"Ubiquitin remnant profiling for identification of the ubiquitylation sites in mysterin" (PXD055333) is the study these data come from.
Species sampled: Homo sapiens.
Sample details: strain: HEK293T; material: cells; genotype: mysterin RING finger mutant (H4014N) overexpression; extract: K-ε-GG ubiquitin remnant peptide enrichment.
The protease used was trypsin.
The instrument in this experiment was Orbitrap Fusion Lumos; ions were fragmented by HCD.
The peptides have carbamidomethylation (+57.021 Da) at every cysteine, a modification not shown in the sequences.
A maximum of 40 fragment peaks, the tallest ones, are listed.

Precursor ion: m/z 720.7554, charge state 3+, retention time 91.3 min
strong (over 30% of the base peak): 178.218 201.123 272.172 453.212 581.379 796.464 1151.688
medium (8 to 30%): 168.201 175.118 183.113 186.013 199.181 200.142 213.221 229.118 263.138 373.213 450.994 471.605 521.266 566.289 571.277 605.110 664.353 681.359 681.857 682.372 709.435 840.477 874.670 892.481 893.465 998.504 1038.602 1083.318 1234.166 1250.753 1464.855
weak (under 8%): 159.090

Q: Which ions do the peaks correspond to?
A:
  175.118 y1 +R
  272.172 y2 +P
  581.379 y5 +PLV
  709.435 y6 +Q
  796.464 y7 +S
  1038.602 y8 +K[GG]
  1151.688 y9 +L
  1250.753 y10 +V
  229.118 b2 +EV
  453.212 b5-H2O
  566.289 b6-H2O
  892.481 b9-H2O
  893.465 b9-NH3
  201.123 a2

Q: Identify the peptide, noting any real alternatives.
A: EVGNALLNVVLK[GG]SQPLVPR - near certain

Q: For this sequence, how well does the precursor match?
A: The theoretical value, m/z 720.7548, yields a relative error of +0.8 ppm.

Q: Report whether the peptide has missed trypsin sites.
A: No site was missed.

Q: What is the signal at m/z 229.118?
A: m/z 229.118 corresponds to b2, i.e. the first 2 residues (EV), charge 1+.

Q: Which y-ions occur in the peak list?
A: y1, y2, y5, y6, y7, y8, y9 and y10.